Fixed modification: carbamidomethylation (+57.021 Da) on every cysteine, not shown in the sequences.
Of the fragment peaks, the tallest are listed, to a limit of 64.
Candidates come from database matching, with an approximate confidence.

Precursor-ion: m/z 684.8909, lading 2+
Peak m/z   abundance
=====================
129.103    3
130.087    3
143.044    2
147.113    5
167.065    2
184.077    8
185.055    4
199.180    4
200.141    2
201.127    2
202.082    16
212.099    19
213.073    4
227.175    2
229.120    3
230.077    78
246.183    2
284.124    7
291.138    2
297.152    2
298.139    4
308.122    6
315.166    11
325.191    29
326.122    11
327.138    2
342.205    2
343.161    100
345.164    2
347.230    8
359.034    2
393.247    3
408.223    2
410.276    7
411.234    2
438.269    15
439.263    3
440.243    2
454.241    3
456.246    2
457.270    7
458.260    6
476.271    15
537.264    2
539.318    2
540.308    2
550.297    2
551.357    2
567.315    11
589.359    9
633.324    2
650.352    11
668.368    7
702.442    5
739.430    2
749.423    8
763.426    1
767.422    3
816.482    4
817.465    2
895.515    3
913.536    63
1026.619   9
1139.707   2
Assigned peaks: 129.103 = y1-18, 130.087 = y1-17, 147.113 = y1, 199.180 = internal LL-28, 202.082 = a2, 227.175 = internal LL, 229.120 = internal DL, 230.077 = b2, 246.183 = y2, 315.166 = a3, 342.205 = internal DLL, 343.161 = b3, 347.230 = y3, 438.269 = internal LLPN, 456.246 = b4, 457.270 = y8(2+), 458.260 = y4-18, 476.271 = y4, 567.315 = internal PNLIE, 589.359 = y5, 702.442 = y6, 816.482 = y7, 913.536 = y8, 1026.619 = y9, 1139.707 = y10
Assignment: NDLLPNLIETVK
ID confidence: 99%
Mods: none | Formula: C61H105N15O20 | Theoretical neutral mass: 1367.7660 Da | Precursor error: +0.9 ppm | Explained intensity: 68% | From protein: LemA protein (lemA, A0A0H2UQI3) | Position in protein: 45-56 | Organism: Streptococcus pneumoniae | Measured neutral mass: 1367.767 Da | Stretches of unproven order: N1-D2

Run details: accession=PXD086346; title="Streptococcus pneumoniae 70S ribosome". Source species: Streptococcus pneumoniae TIGR4. The sample: strain: TIGR4; material: purified 70S ribosome; genotype: wild type; extract: in-gel trypsin digest, three gel slices. Peptides were produced with trypsin as the protease. Instrument = Q Exactive HF.